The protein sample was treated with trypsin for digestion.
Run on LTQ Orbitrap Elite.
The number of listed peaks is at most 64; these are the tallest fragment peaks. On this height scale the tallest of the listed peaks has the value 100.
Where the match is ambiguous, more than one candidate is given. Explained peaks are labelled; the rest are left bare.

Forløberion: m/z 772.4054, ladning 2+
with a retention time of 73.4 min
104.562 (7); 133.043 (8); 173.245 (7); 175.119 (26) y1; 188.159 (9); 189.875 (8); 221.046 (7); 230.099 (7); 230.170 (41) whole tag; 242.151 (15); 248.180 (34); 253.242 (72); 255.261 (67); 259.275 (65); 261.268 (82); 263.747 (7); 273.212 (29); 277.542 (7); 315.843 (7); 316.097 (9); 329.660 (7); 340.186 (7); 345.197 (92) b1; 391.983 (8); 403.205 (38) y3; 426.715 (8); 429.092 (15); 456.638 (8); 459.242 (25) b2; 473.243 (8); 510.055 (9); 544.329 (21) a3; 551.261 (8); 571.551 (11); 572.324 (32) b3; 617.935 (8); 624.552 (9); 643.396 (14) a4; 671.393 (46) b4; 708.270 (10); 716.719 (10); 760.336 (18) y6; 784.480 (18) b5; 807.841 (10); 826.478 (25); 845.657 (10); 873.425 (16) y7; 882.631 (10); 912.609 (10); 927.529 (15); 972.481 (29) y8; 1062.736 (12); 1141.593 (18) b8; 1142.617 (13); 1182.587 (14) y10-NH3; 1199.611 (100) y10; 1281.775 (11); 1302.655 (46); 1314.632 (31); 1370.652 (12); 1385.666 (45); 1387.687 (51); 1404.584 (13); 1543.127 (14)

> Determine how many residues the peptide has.
A total of 11 residues.

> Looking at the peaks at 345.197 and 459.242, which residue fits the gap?
Here the gap is 114.045, a match for asparagine (N) with its residue mass of 114.043.

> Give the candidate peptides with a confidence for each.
{"[TMT6plex]-N[Deamidated]NIVIQNDNNR": "99%"}

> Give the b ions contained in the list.
b1, b2, b3, b4, b5 and b8.

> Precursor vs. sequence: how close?
The mass error is +0.6 ppm, as the calculated m/z is 772.4049.

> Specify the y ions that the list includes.
y1, y3, y6, y7, y8 and y10.

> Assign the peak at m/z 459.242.
That's b2 at m/z 459.242, in other words the first 2 residues (NN), charge 1+.